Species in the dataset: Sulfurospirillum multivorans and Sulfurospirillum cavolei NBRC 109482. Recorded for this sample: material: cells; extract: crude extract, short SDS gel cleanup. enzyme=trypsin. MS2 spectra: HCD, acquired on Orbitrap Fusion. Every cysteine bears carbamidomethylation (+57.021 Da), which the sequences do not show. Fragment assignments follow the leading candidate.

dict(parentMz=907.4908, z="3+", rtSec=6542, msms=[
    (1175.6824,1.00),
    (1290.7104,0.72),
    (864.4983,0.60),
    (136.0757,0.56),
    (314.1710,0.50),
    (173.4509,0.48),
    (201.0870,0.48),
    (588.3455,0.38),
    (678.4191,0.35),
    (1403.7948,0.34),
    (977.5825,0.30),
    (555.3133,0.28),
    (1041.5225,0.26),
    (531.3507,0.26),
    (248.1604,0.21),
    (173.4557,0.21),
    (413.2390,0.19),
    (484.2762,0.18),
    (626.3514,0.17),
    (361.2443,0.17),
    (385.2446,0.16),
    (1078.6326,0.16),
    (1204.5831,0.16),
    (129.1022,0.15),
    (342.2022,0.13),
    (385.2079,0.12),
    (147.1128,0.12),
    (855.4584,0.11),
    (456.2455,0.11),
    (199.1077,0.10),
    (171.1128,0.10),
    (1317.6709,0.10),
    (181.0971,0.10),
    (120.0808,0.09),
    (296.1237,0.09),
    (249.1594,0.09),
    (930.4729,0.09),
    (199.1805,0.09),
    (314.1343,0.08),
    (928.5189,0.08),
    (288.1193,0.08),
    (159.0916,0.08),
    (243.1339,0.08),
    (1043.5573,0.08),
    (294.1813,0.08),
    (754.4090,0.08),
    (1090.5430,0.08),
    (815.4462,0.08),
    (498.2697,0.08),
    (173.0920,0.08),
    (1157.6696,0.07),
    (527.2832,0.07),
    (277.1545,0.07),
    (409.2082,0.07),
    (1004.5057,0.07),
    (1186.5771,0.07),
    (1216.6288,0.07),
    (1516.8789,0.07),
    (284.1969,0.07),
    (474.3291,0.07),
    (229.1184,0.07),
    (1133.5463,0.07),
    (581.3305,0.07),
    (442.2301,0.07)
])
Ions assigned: y1 +K (147.1128), y2 +T (248.1604), y3 +L (361.2443), y4 +L (474.3291), y5 +G (531.3507), y6 +F (678.4191), y7 +W (864.4983), y8 +L (977.5825), y9 +T (1078.6326), y10 +P (1175.6824), y10²⁺ (588.3455), y11 +D (1290.7104), y12 +I (1403.7948), y13 +L (1516.8789), b2 +AE (201.0870), b3 +L (314.1710), b4 +V (413.2390), b5 +A (484.2762), b6 +A (555.3133), b7 +A (626.3514), b8 +Q (754.4090), b9 +T (855.4584), b11 +GE (1041.5225), b12 +Y (1204.5831), b13 +L (1317.6709), y1-H2O (129.1022), y10-H2O (1157.6696), b12-H2O (1186.5771), a2 (173.0920), a4 (385.2446), VA internal (171.1128), PT-H2O internal (181.0971), PT internal (199.1077), ID internal (229.1184), EL internal (243.1339), YL-CO internal (249.1594), YL internal (277.1545), LVA internal (284.1969), TGE internal (288.1193), DPT-H2O internal (296.1237), DPT internal (314.1343), ELV internal (342.2022), PTLW internal (498.2697), F immonium (120.0808), Y immonium (136.0757), W immonium (159.0916)
Candidates:
1) AELVAAAQTGEYLIDPTLWFGLLTK (prob. 0.99)
Modified residues: none | Chemical formula: C128H198N28O37 | Mass error: +1.2 ppm | Intensity explained: 83% | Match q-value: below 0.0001 | Source protein: histidine kinase (SMUL_0766, A0AA86AJT9) | Species: Sulfurospirillum multivorans | Measured neutral mass: 2719.451 Da